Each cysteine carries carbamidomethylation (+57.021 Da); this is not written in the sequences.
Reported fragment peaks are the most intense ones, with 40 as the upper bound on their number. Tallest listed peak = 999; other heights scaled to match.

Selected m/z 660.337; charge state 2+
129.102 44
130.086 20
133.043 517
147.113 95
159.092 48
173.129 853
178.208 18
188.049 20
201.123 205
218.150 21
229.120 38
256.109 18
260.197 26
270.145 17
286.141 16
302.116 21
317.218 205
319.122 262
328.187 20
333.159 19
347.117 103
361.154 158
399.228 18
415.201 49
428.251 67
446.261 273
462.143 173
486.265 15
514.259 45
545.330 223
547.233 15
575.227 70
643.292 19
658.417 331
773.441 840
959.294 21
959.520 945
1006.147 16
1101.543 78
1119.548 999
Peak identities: 129.102 y1-H2O, 130.086 y1-NH3, 133.043 immonium C(cam), 147.113 y1, 159.092 immonium W, 173.129 a2, 201.123 b2, 229.120 DL internal, 260.197 y2, 286.141 VEG internal, 302.116 WD internal, 317.218 y3, 319.122 CW-CO internal, 328.187 DLV internal, 333.159 a3, 347.117 CW internal, 361.154 b3, 415.201 WDL internal, 428.251 y4-H2O, 446.261 y4, 462.143 CWD internal, 545.330 y5, 547.233 b4, 575.227 LCWD internal, 658.417 y6, 773.441 y7, 959.520 y8, 1101.543 y9-H2O, 1119.548 y9
Suggested sequence: SLCWDLVEGLK, probability 99%
Mods: only the fixed ones
Molecular formula: C59H94N14O18S
Theoretical neutral mass: 1318.6591 Da
Intensity explained: 97%
Protein: Elongator complex protein 1 (LOC113503364, A0A7E5WLQ1)
Location: 1002-1012
Taxon: Trichoplusia ni
Measured neutral mass: 1318.659 Da
Residues the ladder does not order: S1-L2

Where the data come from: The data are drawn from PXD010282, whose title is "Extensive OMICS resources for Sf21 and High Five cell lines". The study covers Spodoptera frugiperda and Trichoplusia ni. Digested with trypsin. Processing: isotope clusters collapsed and converted to charge 1; other peaks left as measured.